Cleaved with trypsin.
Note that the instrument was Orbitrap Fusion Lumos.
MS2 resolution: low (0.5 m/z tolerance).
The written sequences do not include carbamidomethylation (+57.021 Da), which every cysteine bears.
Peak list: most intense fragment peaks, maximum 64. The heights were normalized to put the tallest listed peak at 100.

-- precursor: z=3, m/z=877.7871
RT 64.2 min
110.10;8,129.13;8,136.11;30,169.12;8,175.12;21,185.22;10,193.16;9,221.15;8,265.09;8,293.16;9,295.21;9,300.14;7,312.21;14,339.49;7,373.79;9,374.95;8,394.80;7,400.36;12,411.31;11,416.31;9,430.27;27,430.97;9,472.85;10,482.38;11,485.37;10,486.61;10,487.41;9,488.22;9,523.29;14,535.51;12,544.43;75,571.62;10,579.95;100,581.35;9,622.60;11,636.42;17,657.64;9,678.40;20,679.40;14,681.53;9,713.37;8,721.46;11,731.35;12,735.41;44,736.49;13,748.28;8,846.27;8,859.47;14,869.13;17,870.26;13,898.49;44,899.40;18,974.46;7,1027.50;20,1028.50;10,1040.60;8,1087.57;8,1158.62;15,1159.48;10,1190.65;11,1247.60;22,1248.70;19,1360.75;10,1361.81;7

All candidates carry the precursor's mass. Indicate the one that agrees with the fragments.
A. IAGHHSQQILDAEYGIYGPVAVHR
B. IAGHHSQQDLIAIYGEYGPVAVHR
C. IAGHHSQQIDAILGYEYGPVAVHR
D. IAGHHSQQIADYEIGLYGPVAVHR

Which one? C, IAGHHSQQIDAILGYEYGPVAVHR.

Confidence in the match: 0.99
Peak annotations: 110.10: imm. H | 136.11: imm. Y | 175.12: y_1 | 185.22: b_2 | 312.21: y_2 | 411.31: y_3 | 430.27: b_8 2+ | 482.38: y_4 | 544.43: b_10 2+ | 579.95: b_11 2+ | 581.35: y_5 | 636.42: b_12 2+ | 678.40: y_6 | 713.37: b_7-H2O | 721.46: b_14 2+ | 731.35: b_7 | 735.41: y_7 | 736.49: y_7 iso1 | 859.47: b_8 | 898.49: y_8 | 899.40: y_8 iso1 | 1027.50: y_9 | 1028.50: y_9 iso1 | 1087.57: b_10 | 1158.62: b_11 | 1159.48: b_11 iso1 | 1190.65: y_10 | 1247.60: y_11 | 1248.70: y_11 iso1 | 1360.75: y_12 | 1361.81: y_12 iso1